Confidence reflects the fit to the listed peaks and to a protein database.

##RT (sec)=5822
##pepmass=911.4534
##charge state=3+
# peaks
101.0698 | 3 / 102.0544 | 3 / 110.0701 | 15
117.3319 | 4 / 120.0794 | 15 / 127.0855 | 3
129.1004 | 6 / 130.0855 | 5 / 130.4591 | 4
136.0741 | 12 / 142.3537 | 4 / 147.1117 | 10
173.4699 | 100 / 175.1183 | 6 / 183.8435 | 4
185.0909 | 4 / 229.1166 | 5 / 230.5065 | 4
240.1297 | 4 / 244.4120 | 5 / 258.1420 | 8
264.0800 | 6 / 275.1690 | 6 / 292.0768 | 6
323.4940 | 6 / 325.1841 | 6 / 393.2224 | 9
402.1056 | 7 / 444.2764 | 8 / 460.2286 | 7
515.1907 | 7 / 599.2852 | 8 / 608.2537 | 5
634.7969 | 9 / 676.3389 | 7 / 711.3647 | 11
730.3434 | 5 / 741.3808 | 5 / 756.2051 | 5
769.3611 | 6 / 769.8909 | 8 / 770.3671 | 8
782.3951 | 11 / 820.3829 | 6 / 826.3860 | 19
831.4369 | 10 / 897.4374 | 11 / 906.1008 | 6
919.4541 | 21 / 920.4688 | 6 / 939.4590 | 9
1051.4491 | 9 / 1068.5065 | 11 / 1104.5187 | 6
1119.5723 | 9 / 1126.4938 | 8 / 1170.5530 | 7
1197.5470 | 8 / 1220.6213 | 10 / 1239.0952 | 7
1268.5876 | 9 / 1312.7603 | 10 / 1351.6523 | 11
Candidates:
1. [Carbamyl]-VIHDNFGIEEALMTTVHAYTATQK (confidence 0.75)
Annotated peaks: {"147.1117": "y1", "275.1690": "y2", "711.3647": "y6", "782.3951": "y7", "919.4541": "y8", "460.2286": "y8 2+", "1119.5723": "y10", "1220.6213": "y11", "1351.6523": "y12", "676.3389": "y12 2+", "897.4374": "y16 2+", "1170.5530": "y21 2+", "1239.0952": "y22 2+", "393.2224": "b3", "769.3611": "b6", "826.3860": "b7", "939.4590": "b8", "1068.5065": "b9", "1197.5470": "b10", "599.2852": "b10 2+", "1268.5876": "b11", "634.7969": "b11 2+", "129.1004": "y1-H2O", "130.0855": "y1-NH3", "258.1420": "y2-NH3", "1104.5187": "y20-NH3 2+", "101.0698": "Imm-Q", "102.0544": "Imm-E", "110.0701": "Imm-H", "120.0794": "Imm-F", "136.0741": "Imm-Y"}

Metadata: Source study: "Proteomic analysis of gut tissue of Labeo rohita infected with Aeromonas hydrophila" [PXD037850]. The analysed material came from Labeo rohita. Sample details: material: intestine tissue; treatment: vehicle (PBS injection); time: 48 hours post infection. Protease for the digest: trypsin. Instrument: Orbitrap Fusion, HCD.